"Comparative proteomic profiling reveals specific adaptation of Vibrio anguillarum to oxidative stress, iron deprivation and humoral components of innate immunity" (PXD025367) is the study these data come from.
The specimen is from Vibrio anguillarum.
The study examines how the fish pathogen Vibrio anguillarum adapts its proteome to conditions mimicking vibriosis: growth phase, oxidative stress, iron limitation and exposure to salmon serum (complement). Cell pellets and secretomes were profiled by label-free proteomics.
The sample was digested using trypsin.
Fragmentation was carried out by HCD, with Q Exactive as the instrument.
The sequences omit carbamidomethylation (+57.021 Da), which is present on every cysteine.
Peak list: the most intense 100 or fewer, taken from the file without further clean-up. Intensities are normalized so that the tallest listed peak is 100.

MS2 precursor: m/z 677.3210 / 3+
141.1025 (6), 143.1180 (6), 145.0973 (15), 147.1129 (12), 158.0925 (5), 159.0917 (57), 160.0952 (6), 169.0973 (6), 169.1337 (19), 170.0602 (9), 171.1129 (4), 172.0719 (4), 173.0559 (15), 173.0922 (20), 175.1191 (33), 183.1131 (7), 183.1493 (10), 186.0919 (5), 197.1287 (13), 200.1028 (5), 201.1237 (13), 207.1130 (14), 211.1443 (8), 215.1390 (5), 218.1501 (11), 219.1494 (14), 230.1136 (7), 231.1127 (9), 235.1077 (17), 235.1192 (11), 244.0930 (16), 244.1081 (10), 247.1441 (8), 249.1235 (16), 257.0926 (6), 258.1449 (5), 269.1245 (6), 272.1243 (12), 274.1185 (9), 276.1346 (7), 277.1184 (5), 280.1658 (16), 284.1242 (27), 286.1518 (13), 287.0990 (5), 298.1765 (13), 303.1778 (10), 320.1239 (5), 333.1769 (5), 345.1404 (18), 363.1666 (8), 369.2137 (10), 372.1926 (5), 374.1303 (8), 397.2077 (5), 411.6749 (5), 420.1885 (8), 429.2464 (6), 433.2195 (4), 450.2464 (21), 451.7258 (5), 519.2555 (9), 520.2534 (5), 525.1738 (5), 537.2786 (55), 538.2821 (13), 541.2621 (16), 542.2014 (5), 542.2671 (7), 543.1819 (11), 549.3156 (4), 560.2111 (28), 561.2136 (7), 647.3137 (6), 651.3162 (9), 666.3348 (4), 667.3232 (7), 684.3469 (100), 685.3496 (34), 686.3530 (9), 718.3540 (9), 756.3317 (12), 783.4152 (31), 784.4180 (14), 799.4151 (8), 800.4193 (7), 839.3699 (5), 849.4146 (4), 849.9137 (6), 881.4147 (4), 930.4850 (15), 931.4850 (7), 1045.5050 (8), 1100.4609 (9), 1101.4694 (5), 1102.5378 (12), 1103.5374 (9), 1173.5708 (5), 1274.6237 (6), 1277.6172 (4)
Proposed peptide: WSNGDPVTAGDFVFSFQR, high
Mods: none
Error: +4.0 ppm
Order not fixed by the main ion series: W1-S2, N3-D5, P6-V7
Annotation: 175.1191: y1 | 303.1778: y2 | 450.2464: y3 | 537.2786: y4 | 684.3469: y5 | 783.4152: y6 | 930.4850: y7 | 1045.5050: y8 | 1102.5378: y9 | 1173.5708: y10 | 1274.6237: y11 | 274.1185: b2 | 560.2111: b5 | 756.3317: b7 | 1100.4609: b11 | 158.0925: y1-NH3 | 286.1518: y2-NH3 | 433.2195: y3-NH3 | 666.3348: y5-H2O | 667.3232: y5-NH3 | 542.2014: b5-H2O | 543.1819: b5-NH3 | 839.3699: b8-H2O | 145.0973: internal-TA-CO | 169.1337: internal-PV-CO | 172.0719: internal-NG | 173.0559: internal-GD | 173.0922: internal-TA | 183.1131: internal-VT-H2O | 197.1287: internal-PV | 201.1237: internal-VT | 207.1130: internal-FS-CO | 219.1494: internal-FV-CO | 230.1136: internal-TAG | 235.1077: internal-FS | 244.0930: internal-AGD | 247.1441: internal-FV | 276.1346: internal-FQ | 280.1658: internal-PVT-H2O | 287.0990: internal-NGD | 298.1765: internal-PVT | 320.1239: internal-GDF | 345.1404: internal-TAGD | 363.1666: internal-SFQ | 369.2137: internal-PVTA | 374.1303: internal-SNGD | 541.2621: internal-PVTAGD | 159.0917: W immonium | 160.0952: W immonium isotope | 538.2821: y4 isotope | 542.2671: internal-PVTAGD isotope | 561.2136: b5 isotope | 685.3496: y5 isotope | 686.3530: y5 2nd isotope | 784.4180: y6 isotope | 931.4850: y7 isotope | 1101.4694: b11 isotope | 1103.5374: y9 isotope
Likely interfering peptide: EFLGWPHAPFHIPADIYAQWDAK [z=4] - 147.1129: y1 | 218.1501: y2 | 277.1184: b2 | 333.1769: y3 | 519.2555: y4 | 647.3137: y5 | 718.3540: y6 | 881.4147: y7 | 1277.6172: y11